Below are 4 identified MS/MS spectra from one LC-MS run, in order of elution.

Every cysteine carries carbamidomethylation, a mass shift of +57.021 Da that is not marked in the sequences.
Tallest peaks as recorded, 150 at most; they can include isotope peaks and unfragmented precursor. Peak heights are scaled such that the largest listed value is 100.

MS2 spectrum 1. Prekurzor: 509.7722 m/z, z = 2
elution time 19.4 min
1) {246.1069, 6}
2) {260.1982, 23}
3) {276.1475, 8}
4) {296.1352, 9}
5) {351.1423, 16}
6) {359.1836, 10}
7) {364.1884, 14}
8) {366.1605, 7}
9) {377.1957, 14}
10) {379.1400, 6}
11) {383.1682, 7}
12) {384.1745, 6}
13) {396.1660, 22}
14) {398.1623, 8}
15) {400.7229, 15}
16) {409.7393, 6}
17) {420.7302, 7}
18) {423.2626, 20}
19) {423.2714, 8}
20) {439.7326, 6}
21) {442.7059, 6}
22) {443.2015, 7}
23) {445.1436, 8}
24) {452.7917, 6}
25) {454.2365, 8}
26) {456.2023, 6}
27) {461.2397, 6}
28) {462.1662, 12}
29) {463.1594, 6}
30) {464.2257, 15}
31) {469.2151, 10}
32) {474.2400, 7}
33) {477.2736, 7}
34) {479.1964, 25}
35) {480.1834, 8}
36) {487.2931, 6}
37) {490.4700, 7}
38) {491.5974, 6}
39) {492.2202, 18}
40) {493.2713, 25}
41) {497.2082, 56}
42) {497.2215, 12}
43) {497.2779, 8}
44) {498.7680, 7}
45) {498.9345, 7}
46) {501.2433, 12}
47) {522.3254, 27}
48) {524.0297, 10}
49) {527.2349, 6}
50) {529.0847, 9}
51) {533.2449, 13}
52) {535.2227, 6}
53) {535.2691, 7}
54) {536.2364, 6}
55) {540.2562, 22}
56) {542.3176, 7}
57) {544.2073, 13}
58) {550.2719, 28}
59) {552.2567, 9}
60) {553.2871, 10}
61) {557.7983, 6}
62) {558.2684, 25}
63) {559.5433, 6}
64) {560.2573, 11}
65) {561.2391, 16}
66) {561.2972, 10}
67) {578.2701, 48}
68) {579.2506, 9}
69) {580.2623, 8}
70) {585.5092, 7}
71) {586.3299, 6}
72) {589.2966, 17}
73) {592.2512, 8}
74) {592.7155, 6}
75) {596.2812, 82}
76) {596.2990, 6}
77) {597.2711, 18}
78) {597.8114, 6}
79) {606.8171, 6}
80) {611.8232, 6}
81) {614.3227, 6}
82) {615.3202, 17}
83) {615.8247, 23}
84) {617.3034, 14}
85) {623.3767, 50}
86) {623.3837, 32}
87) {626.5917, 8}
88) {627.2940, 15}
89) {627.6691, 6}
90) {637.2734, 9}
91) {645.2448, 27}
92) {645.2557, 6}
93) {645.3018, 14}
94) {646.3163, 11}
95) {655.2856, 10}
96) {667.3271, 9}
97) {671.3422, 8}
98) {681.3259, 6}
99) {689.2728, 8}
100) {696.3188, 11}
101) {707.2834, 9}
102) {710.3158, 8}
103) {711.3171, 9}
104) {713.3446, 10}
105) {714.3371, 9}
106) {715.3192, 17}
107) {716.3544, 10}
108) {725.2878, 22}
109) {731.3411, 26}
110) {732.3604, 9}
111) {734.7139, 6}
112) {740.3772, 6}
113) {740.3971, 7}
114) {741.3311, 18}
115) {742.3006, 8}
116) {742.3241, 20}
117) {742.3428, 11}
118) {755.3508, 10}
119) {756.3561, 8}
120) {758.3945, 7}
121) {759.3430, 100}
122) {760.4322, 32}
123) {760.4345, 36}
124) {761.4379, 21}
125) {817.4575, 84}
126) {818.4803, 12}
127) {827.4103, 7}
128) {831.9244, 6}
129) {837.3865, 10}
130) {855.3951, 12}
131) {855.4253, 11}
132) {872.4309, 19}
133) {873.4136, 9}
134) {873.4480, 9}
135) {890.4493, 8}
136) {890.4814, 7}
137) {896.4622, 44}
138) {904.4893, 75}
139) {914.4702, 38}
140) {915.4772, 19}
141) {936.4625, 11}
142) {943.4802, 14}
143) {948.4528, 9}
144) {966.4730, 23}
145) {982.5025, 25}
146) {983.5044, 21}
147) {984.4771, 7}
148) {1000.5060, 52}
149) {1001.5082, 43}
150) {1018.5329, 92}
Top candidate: NSGHTVYIK, 0.99
PTMs: none | Cleavages seen: 8 of 8 | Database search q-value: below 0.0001
Fragment matches: b7 at 759.34 | precursor at 1018.53 | y7 at 817.46 | b6 at 596.28 | y8 at 904.49 | b5 at 497.21 | y5 at 623.38 | b6-H2O at 578.27 | y6 at 760.43 | y4 at 522.33 | b5-H2O at 479.20 | y2 at 260.20 | b4 at 396.17 | y6+i at 761.44 | b7-NH3 at 742.32 | y3 at 423.26 | b8 at 872.43 | b7-H2O at 741.33 | y7-NH3^2 at 400.72 | int(TVY) at 364.19 | int(HTVY) at 501.24 | b8-NH3 at 855.40 | a5 at 469.22 | int(GHT) at 296.14 | b6-NH3 at 579.25 | b5-NH3 at 480.18 | int(SGHT) at 383.17 | int(TVYI) at 477.27 | b4-NH3 at 379.14

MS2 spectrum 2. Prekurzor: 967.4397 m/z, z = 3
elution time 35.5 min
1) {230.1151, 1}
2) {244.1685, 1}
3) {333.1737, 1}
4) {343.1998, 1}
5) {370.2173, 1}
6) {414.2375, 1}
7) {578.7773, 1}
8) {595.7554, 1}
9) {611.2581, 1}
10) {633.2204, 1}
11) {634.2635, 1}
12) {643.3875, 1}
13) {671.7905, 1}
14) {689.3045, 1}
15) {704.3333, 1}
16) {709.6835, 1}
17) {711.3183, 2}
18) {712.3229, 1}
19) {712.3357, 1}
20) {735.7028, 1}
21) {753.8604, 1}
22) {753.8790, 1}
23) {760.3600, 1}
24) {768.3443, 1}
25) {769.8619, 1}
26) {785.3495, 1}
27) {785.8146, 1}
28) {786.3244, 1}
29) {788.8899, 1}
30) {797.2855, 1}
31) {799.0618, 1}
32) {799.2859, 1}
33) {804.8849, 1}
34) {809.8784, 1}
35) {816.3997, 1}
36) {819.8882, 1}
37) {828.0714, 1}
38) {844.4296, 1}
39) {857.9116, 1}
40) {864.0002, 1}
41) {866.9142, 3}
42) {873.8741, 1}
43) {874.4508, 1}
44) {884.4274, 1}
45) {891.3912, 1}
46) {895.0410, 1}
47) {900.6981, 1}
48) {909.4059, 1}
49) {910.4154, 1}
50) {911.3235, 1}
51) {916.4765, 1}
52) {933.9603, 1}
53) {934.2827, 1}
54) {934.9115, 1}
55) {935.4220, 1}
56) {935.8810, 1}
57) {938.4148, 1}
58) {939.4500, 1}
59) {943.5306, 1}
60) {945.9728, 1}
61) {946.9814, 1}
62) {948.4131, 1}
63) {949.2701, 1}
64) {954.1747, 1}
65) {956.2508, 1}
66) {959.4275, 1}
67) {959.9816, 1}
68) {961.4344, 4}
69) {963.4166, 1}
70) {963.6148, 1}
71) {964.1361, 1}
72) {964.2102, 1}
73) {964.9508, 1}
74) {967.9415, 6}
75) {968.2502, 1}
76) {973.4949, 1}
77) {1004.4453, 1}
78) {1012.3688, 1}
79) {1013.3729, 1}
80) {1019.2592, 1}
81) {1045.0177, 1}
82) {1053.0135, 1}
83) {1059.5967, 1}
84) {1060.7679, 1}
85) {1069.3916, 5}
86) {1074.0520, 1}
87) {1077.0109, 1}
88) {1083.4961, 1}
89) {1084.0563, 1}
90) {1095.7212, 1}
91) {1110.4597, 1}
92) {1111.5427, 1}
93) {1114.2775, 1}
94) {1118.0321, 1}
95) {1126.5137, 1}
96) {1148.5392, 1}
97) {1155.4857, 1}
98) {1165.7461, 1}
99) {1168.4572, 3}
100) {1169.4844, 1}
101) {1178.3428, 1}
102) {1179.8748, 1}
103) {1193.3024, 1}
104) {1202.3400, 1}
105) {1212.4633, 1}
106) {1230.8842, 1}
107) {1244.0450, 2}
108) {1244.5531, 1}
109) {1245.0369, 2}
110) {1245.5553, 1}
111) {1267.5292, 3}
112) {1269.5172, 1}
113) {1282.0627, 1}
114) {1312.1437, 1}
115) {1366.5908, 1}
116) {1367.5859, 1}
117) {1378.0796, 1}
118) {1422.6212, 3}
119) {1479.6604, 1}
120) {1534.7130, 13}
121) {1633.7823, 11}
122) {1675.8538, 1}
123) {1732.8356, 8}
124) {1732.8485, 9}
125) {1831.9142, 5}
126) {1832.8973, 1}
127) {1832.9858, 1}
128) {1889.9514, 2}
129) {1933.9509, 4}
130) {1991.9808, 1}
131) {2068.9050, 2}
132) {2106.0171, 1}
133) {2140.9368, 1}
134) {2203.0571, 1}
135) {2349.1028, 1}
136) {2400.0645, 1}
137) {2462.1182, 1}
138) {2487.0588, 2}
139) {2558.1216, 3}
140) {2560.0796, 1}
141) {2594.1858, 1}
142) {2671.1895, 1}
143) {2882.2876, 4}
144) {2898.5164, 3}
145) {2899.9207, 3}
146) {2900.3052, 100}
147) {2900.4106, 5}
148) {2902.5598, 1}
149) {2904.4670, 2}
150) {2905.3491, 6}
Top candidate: TGAIASCVAHDSHNIVVVGTNDEDMCK, 0.90
PTMs: only the fixed ones | Cleavages seen: 15 of 26 | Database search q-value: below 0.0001
Fragment matches: precursor at 2900.31 | b15 at 1534.71 | b16 at 1633.78 | b17 at 1732.85 | b18 at 1831.91 | y9 at 1069.39 | precursor-H2O^3 at 961.43 | y11 at 1267.53 | y23 at 2558.12 | y10 at 1168.46 | b17^2 at 866.91 | b14^2 at 711.32 | y22 at 2487.06 | y22^2 at 1244.05 | b18^2 at 916.48 | y13 at 1479.66 | y21 at 2400.06 | b17-H2O^2 at 857.91 | b25 at 2594.19 | y8+i at 1013.37 | y19 at 2140.94 | y8 at 1012.37 | y12+i at 1367.59 | y7 at 911.32 | y12 at 1366.59 | y6 at 797.29 | y24 at 2671.19 | b4 at 343.20 | y22^2+i at 1244.55 | b8 at 760.36 | b3 at 230.12 | y16^2 at 909.41 | y11^2 at 634.26 | b11 at 1083.50 | b5 at 414.24

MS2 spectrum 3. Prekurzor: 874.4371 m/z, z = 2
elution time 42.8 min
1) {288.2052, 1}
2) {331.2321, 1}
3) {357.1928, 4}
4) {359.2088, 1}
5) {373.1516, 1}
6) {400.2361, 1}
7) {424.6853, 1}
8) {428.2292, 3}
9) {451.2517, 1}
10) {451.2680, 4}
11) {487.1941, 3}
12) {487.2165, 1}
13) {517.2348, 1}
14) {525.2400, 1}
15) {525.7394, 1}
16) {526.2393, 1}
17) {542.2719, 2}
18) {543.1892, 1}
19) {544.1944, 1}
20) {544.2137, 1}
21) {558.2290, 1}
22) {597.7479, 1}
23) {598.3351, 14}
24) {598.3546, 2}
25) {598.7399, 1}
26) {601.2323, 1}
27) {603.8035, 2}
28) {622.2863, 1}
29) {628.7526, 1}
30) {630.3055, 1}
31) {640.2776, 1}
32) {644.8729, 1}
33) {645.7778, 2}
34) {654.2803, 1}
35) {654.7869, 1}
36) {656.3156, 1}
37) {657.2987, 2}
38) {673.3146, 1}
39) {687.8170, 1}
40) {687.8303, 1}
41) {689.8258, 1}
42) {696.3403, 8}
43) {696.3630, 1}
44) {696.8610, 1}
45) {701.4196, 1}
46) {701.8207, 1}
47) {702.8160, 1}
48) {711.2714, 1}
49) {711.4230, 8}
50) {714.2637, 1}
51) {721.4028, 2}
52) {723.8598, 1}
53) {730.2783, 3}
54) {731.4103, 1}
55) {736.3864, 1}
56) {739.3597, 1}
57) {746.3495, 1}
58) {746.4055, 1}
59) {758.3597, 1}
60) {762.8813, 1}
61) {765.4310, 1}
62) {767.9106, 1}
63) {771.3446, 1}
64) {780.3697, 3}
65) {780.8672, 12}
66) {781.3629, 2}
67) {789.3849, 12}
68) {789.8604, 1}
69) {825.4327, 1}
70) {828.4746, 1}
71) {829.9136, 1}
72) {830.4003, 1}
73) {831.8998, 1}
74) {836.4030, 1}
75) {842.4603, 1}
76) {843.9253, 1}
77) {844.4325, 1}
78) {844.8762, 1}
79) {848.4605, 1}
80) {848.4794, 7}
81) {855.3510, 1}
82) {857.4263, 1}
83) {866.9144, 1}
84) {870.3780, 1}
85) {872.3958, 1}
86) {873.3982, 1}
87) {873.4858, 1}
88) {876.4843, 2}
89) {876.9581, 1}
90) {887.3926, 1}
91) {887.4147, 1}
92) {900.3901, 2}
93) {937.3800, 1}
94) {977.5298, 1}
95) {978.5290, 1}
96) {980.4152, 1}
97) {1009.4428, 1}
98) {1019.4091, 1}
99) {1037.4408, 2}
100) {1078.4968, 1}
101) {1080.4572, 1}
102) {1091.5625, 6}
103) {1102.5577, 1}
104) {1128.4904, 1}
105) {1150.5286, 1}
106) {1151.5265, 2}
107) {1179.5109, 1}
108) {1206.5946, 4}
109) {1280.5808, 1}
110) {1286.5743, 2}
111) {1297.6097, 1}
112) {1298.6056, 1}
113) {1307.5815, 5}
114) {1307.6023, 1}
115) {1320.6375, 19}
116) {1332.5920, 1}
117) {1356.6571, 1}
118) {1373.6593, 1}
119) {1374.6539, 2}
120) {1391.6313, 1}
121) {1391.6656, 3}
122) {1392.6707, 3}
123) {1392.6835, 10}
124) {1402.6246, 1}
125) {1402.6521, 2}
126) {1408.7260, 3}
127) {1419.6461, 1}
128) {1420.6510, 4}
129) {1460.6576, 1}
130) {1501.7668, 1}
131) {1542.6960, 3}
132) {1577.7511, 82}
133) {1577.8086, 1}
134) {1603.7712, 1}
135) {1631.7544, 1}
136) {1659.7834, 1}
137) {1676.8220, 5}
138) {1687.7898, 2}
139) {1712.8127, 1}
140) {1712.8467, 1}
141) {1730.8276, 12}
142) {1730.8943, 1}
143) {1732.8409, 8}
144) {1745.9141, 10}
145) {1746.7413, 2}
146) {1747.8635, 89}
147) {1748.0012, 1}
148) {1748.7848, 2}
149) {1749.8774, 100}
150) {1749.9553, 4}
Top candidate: AVWANDNEHIFYIR, 0.99
PTMs: none | Cleavages seen: 12 of 13 | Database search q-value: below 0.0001
Fragment matches: precursor at 1747.86 | y12 at 1577.75 | y10 at 1320.64 | y4 at 598.34 | y12^2 at 789.38 | y12-NH3^2 at 780.87 | y11^2 at 696.34 | y5 at 711.42 | y6 at 848.48 | y8 at 1091.56 | y13 at 1676.82 | b3 at 357.19 | y9 at 1206.59 | y3 at 451.27 | y11+i at 1392.67 | y12-H2O^2 at 780.37 | int(WAND) at 487.19 | y11 at 1391.67 | b4 at 428.23 | b9 at 1037.44 | y9^2 at 603.80 | y11-NH3 at 1374.65 | b5 at 542.27 | b8 at 900.39 | y12-NH3^2+i at 781.36 | b6 at 657.30 | a8 at 872.40 | b7 at 771.34 | y13-NH3 at 1659.78 | b12 at 1460.66 | b10 at 1150.53 | y11-H2O at 1373.66 | y13-NH3^2 at 830.40 | a8+i at 873.40 | y11-NH3^2 at 687.83 | y7 at 977.53 | b11-NH3 at 1280.58 | b11 at 1297.61 | y13-H2O^2 at 829.91 | a4 at 400.24 | b11+i at 1298.61 | b6-NH3 at 640.28 | y2 at 288.21 | b5-NH3 at 525.24

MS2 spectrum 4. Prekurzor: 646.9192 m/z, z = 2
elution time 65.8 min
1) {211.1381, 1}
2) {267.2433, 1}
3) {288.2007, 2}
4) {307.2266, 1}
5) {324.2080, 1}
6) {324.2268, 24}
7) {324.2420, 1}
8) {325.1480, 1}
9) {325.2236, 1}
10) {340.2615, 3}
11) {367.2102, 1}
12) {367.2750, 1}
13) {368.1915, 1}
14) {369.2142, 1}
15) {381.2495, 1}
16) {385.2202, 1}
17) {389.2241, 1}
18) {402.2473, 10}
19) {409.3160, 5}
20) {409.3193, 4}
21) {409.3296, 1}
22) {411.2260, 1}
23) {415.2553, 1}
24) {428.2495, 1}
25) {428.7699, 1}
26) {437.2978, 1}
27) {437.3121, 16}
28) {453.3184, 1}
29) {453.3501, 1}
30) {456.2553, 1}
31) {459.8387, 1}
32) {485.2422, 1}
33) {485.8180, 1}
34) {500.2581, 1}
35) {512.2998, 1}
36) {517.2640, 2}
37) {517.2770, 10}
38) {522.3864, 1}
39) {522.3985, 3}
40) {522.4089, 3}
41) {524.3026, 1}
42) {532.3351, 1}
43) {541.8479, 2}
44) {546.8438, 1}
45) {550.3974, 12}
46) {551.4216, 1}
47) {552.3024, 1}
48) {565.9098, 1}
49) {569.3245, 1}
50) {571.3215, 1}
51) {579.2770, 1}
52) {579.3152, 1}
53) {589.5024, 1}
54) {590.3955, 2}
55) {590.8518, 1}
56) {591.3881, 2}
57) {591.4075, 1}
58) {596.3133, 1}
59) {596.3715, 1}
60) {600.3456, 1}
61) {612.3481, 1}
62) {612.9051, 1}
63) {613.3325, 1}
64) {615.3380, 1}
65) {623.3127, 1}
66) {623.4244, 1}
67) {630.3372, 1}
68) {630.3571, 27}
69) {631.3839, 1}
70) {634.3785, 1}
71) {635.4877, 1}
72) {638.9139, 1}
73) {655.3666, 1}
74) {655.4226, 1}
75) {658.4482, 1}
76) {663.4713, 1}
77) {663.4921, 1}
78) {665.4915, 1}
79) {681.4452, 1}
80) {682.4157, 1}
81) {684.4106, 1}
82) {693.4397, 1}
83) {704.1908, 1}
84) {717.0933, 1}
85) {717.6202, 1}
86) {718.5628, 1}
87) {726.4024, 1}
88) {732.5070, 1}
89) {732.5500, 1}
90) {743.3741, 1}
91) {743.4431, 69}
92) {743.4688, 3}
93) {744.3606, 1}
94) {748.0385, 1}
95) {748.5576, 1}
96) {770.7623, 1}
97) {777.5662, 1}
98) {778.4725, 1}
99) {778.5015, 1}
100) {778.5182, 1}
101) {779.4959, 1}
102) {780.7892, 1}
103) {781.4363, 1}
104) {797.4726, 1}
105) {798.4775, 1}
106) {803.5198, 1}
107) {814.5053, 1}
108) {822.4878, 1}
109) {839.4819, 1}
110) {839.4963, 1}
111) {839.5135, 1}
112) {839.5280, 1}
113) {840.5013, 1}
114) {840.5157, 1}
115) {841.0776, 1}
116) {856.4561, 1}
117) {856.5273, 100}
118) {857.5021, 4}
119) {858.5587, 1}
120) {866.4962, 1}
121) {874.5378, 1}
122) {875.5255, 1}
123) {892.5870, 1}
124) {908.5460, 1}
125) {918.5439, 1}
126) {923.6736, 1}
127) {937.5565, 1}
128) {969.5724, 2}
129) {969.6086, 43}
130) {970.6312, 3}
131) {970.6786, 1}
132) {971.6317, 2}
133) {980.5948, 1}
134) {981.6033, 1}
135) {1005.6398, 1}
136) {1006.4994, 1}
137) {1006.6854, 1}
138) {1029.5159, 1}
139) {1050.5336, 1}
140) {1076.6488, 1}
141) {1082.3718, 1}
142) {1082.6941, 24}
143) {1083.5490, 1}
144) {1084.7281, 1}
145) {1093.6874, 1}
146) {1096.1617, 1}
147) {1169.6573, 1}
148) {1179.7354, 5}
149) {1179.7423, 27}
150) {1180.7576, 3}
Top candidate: IPLIIILDNIR, 0.99
PTMs: none | Cleavages seen: 9 of 10 | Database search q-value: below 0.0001
Fragment matches: y7 at 856.53 | y6 at 743.44 | y8 at 969.61 | y10 at 1179.74 | y5 at 630.36 | b3 at 324.23 | y9 at 1082.69 | b4 at 437.31 | b5 at 550.40 | y3 at 402.25 | y4 at 517.28 | a4 at 409.32 | a5 at 522.40 | int(LII) at 340.26 | y9^2 at 541.85 | y2 at 288.20 | b6 at 663.49 | y5-H2O at 612.35 | y5-NH3 at 613.33 | b9 at 1005.64 | a6 at 635.49 | y3-NH3 at 385.22 | y7^2 at 428.77 | y6-NH3 at 726.40 | y7-NH3 at 839.50 | y7-NH3+i at 840.50

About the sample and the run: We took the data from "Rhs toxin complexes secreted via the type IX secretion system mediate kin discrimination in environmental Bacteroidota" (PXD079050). Taxon: Chryseobacterium nematophagum. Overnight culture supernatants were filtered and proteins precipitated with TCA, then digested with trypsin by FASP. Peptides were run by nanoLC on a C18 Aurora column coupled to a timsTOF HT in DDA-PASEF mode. The sample: material: culture supernatant (secreted proteins); time: overnight culture; extract: TCA precipitation. Enzyme: trypsin. Note that the instrument was timsTOF HT.